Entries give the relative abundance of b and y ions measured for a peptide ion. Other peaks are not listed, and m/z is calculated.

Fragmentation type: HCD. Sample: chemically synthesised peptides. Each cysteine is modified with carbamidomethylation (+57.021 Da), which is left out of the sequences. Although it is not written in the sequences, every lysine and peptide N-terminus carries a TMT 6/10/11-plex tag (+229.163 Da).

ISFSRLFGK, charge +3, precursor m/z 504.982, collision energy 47
343.254[0.61](b(1)) 376.276[0.43](y(1)) 410.748[0.12](b(5)^2+) 430.286[0.73](b(2)) 433.297[1.00](y(2))
577.355[0.32](b(3)) 580.366[0.61](y(3)) 585.845[0.05](y(8)^2+) 664.387[0.22](b(4)) 693.450[0.22](y(4))

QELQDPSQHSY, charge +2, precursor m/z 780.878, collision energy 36
182.081[0.01](y(1)) 269.113[0.02](y(2)) 358.229[0.11](b(1)) 406.172[0.13](y(3)) 487.271[0.18](b(2))
600.355[0.14](b(3)) 690.341[0.02](b(10)^2+) 718.315[0.11](y(6)) 728.414[0.20](b(4)) 843.441[1.00](b(5))
940.494[0.03](b(6)) 1027.526[0.11](b(7)) 1155.584[0.20](b(8))

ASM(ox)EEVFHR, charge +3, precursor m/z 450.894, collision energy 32
156.593[0.05](y(2)^2+) 175.119[0.34](y(1)) 230.127[0.09](y(3)^2+) 279.661[0.06](y(4)^2+) 301.207[0.10](b(1))
312.178[0.28](y(2)) 344.182[0.01](y(5)^2+) 388.239[0.44](b(2)) 459.246[1.00](y(3)) 535.275[0.40](b(3))
558.315[0.67](y(4)) 664.317[0.34](b(4)) 687.357[0.21](y(5)) 793.360[0.19](b(5)) 816.400[0.09](y(6))
892.428[0.03](b(6))

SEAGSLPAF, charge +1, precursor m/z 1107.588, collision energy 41
166.086[0.03](y(1)) 237.123[0.04](y(2)) 317.202[0.32](b(1)) 334.176[0.06](y(3)) 446.245[0.76](b(2))
517.282[0.46](b(3)) 574.303[1.00](b(4)) 661.335[0.84](b(5)) 774.419[0.07](b(6)) 871.472[0.01](b(7))

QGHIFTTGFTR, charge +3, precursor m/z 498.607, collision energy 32
120.081[0.10](imm F) 175.119[0.07](y(1)) 276.658[0.82](b(3)^2+) 333.200[0.33](b(4)^2+) 358.229[0.03](b(1))
406.734[0.09](b(5)^2+) 415.250[0.14](b(2)) 423.235[0.02](y(3)) 457.258[0.02](b(6)^2+) 480.257[0.16](y(4))
552.309[1.00](b(3)) 581.304[0.27](y(5)) 665.393[0.09](b(4)) 682.352[0.58](y(6)) 829.420[0.73](y(7))
942.504[0.09](y(8))

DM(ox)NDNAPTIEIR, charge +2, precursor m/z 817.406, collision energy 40
175.119[1.00](y(1)) 288.203[0.60](y(2)) 345.197[0.60](b(1)) 400.237[0.07](y(7)^2+) 417.246[0.10](y(3))
492.233[0.02](b(2)) 530.330[0.10](y(4)) 631.377[0.05](y(5)) 721.302[0.07](b(4)) 728.430[0.30](y(6))
799.467[0.17](y(7)) 835.345[0.10](b(5)) 906.382[0.13](b(6)) 913.510[0.61](y(8)) 1028.537[0.07](y(9))
1104.483[0.03](b(8)) 1142.580[0.13](y(10)) 1459.694[0.02](b(11))

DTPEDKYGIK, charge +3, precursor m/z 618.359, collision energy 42
345.197[1.00](b(1)) 376.276[0.69](y(1)) 446.245[0.53](b(2)) 489.360[0.19](y(2)) 533.855[0.88](y(5)^2+)
546.381[0.57](y(3)) 572.816[0.09](b(6)^2+) 591.368[0.17](y(6)^2+) 654.348[0.11](b(7)^2+) 655.890[0.07](y(7)^2+)
672.340[0.21](b(4)) 682.859[0.20](b(8)^2+) 704.416[0.37](y(8)^2+) 709.445[0.36](y(4)) 739.401[0.07](b(9)^2+)
754.940[0.33](y(9)^2+) 787.367[0.72](b(5))

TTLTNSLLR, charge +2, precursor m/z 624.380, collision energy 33
175.119[0.96](y(1)) 288.203[0.05](y(2)) 331.218[0.30](b(1)) 401.287[0.04](y(3)) 432.266[0.14](b(2))
488.319[0.05](y(4)) 545.350[0.17](b(3)) 602.362[1.00](y(5)) 646.397[0.14](b(4)) 703.410[0.11](y(6))
760.440[0.11](b(5)) 816.494[0.09](y(7)) 847.472[0.27](b(6)) 917.541[0.20](y(8)) 960.556[0.24](b(7))
1073.640[0.16](b(8))

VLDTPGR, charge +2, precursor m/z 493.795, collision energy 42
175.119[0.61](y(1)) 232.140[0.04](y(2)) 329.193[0.33](y(3)) 329.239[0.47](b(1)) 430.241[1.00](y(4))
442.323[0.20](b(2)) 545.268[0.05](y(5)) 557.350[0.85](b(3)) 658.397[0.17](b(4))

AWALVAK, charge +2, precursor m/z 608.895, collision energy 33
301.207[1.00](b(1)) 376.276[0.63](y(1)) 447.313[0.81](y(2)) 487.287[0.66](b(2)) 546.381[0.65](y(3))
558.324[0.76](b(3)) 659.465[0.61](y(4)) 671.408[0.68](b(4)) 730.502[0.55](y(5)) 770.476[0.51](b(5))
841.513[0.25](b(6)) 916.582[0.65](y(6))

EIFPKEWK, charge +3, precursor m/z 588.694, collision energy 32
359.213[0.44](b(1)) 376.276[0.22](y(1)) 472.297[0.39](b(2)) 537.342[0.22](b(5)^2+) 562.355[0.39](y(2))
573.358[1.00](y(5)^2+) 601.863[0.56](b(6)^2+) 619.365[0.44](b(3)) 646.892[0.61](y(6)^2+) 691.398[0.17](y(3))
694.903[0.11](b(7)^2+) 703.434[0.61](y(7)^2+) 1145.708[0.17](y(5))

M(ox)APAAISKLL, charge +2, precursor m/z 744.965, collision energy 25
377.206[0.52](b(1)) 448.243[0.80](b(2)) 521.347[0.01](y(8)^2+) 556.866[0.02](y(9)^2+) 602.444[0.06](y(3))
616.333[0.06](b(4)) 622.875[0.43](b(8)^2+) 679.418[1.00](b(9)^2+) 687.370[0.07](b(5)) 689.476[0.19](y(4))
800.454[0.09](b(6)) 802.560[0.08](y(5)) 873.597[0.05](y(6)) 887.486[0.02](b(7)) 1041.687[0.43](y(8))
1112.724[0.22](y(9))

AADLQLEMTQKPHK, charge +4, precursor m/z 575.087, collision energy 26
305.697[0.29](y(3)^2+) 443.269[0.29](y(7)^3+) 484.326[0.29](y(4)^2+) 487.271[0.57](b(3)) 523.978[0.29](y(9)^3+)
548.356[0.29](y(5)^2+) 598.879[0.71](y(6)^2+) 600.355[0.43](b(4)) 610.387[0.71](y(3)) 664.400[1.00](y(7)^2+)
728.414[1.00](b(5)) 728.921[1.00](y(8)^2+) 785.463[0.71](y(9)^2+) 841.498[0.14](b(6)) 844.476[0.29](b(11)^2+)
970.541[0.29](b(7))

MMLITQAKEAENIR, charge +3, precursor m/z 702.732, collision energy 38
175.119[1.00](y(1)) 288.203[0.17](y(2)) 361.211[0.75](b(1)) 402.246[0.50](y(3)) 492.251[0.75](b(2))
544.817[0.08](y(7)^2+) 580.335[0.17](y(8)^2+) 602.326[0.42](y(5)) 605.335[0.92](b(3)) 644.365[0.17](y(9)^2+)
688.414[0.33](b(8)^2+) 694.888[0.42](y(10)^2+) 718.419[0.50](b(4)) 731.368[0.17](y(6)) 751.430[0.33](y(11)^2+)
752.935[0.25](b(9)^2+) 788.454[0.17](b(10)^2+) 807.972[0.17](y(12)^2+) 819.467[0.17](b(5)) 852.975[0.25](b(11)^2+)
873.493[0.33](y(13)^2+) 909.997[0.33](b(12)^2+) 947.526[0.08](b(6)) 966.539[0.17](b(13)^2+) 1159.663[0.08](y(8))
1388.770[0.17](y(10))